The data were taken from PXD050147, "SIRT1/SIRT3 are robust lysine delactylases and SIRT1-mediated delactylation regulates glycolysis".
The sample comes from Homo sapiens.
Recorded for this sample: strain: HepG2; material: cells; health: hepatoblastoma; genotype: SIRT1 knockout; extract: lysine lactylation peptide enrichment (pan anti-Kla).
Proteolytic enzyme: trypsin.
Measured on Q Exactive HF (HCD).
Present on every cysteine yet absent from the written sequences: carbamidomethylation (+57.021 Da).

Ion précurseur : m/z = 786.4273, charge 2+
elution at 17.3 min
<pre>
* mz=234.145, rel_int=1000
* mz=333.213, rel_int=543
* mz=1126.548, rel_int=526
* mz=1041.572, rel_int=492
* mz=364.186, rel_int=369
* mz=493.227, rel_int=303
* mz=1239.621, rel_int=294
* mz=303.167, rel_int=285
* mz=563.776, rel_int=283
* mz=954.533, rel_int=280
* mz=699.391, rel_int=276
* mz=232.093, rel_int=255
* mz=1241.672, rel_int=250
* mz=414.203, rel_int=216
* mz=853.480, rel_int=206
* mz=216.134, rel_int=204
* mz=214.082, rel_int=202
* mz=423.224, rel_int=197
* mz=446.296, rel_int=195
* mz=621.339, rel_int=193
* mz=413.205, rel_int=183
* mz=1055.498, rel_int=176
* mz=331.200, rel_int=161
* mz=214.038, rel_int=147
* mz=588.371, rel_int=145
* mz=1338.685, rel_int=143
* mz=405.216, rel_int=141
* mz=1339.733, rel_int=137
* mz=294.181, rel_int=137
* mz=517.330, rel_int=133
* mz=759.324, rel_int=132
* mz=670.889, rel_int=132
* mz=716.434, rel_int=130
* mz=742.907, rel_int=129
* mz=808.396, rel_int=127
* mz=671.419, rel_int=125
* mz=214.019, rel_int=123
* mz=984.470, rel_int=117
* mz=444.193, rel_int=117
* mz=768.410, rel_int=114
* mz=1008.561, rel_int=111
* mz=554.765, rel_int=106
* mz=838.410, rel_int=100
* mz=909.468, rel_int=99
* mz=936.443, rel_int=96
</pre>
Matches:
1. SSGVK(lac)STHQAAIVSK (75%)
Annotated peaks:
mz,ion
214.082,b3-H2O
216.134,y2-H2O
232.093,b3
234.145,y2
333.213,y3
446.296,y4
517.330,y5
554.765,b11-H2O++
563.776,b11++
588.371,y6
621.339,y11++
670.889,y12++
699.391,y13++
716.434,y7
742.907,y14++
838.410,b8-H2O
853.480,y8
954.533,y9
984.470,b9
1041.572,y10
1055.498,b10
1126.548,b11
1239.621,b12
1241.672,y11
1338.685,b13